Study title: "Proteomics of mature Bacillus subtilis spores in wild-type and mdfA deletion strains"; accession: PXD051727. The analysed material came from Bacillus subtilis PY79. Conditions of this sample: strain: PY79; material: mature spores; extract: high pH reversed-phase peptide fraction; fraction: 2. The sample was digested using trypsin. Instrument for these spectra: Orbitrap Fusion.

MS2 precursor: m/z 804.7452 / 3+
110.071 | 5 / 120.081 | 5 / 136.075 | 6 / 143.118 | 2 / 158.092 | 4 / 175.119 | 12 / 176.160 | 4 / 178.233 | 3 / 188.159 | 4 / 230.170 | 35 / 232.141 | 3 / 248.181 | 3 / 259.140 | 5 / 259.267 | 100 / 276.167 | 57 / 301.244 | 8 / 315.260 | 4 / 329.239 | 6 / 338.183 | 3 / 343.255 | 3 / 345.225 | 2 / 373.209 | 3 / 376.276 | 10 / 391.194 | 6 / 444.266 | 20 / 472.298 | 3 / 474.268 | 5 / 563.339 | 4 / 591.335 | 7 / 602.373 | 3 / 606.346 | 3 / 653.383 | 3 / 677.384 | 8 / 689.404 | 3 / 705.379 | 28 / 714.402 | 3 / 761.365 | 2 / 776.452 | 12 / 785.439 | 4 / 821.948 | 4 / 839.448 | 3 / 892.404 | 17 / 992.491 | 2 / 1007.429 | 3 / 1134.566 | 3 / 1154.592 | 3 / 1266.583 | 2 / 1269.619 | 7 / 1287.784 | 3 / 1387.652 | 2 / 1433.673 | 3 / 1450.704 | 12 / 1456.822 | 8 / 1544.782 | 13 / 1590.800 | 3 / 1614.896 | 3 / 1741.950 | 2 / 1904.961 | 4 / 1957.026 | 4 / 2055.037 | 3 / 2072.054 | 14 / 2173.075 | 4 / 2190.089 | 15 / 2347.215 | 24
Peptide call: (+229.16)-VDFNVPM(+15.99)K(+229.16)DGEVTDDTR
Probability: 99%
Alternatives: nothing close
PTMs: a TMT 6/10/11-plex tag on the N-terminus, oxidation on M7 and a TMT 6/10/11-plex tag on K8
Elemental formula: C97[13C]8H168N24[15N]2O36S
Monoisotopic mass: 2411.2044 Da
Precursor error: +3.9 ppm
Protein match: Phosphoglycerate kinase (pgk, P40924)
Species: Bacillus subtilis
Measured neutral mass: 2411.214 Da
Order taken from the database: V5-K8, G10-D14
Identified fragments: 120.081 Imm-F; 158.092 y1-NH3; 175.119 y1; 230.170 whole tag; 259.140 y2-NH3; 276.167 y2; 301.244 a1; 329.239 b1; 391.194 y3; 444.266 b2; 563.339 a3; 591.335 b3; 677.384 a4; 705.379 b4; 892.404 y8; 1007.429 y9; 1456.822 b9-CH4SO; 1544.782 y12-CH4SO; 1741.950 b12-CH4SO; 1904.961 y15-CH4SO